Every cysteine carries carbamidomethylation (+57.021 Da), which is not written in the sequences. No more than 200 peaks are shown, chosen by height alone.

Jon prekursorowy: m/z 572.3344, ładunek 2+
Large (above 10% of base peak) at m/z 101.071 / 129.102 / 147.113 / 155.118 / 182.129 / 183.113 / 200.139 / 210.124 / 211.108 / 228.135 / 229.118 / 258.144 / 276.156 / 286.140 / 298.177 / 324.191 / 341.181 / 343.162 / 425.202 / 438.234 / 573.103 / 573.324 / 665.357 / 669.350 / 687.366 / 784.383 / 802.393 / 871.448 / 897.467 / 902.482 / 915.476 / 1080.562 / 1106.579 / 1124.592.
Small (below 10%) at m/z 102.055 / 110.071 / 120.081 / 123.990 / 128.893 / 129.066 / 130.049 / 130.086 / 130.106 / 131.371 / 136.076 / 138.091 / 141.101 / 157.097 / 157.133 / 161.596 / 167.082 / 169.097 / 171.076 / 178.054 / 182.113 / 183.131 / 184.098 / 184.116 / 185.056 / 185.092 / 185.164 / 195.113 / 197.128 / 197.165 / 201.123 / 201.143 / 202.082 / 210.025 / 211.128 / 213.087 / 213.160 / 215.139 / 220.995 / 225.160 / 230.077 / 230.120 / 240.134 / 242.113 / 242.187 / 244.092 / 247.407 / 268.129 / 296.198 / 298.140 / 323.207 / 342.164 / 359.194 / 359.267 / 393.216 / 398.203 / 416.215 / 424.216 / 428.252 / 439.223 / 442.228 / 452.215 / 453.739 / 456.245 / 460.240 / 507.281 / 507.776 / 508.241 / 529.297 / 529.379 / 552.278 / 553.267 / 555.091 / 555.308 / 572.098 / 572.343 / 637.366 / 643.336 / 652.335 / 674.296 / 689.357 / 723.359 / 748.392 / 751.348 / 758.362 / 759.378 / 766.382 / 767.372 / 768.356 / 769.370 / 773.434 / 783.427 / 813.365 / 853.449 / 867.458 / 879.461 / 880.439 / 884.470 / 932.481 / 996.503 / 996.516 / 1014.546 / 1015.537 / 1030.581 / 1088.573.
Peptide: LKEEDGIVLK, probability 0.90
Calculated monoisotopic mass: 1142.6547 Da | Precursor error: -0.4 ppm | Intensity explained: 9% | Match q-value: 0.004 | Measured neutral mass: 1142.654 Da
Identified fragments:
- imm. E, 102.055
- y1-H2O, 129.102
- y1-NH3, 130.086
- y1-H2O isotope, 130.106
- y1, 147.113
- b2-NH3, 225.160
- b2, 242.187
- y3, 359.267
- y9-NH3 2+, 507.281
- y5, 529.379
- y7, 773.434
- b8-NH3, 867.458
- b8, 884.470
- y8, 902.482
- y9, 1030.581

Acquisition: Protease for the digest: trypsin. MS/MS acquired on Orbitrap Fusion. Peaks come from MaxQuant's processed lists, in which most multiply charged fragments are given as 1+.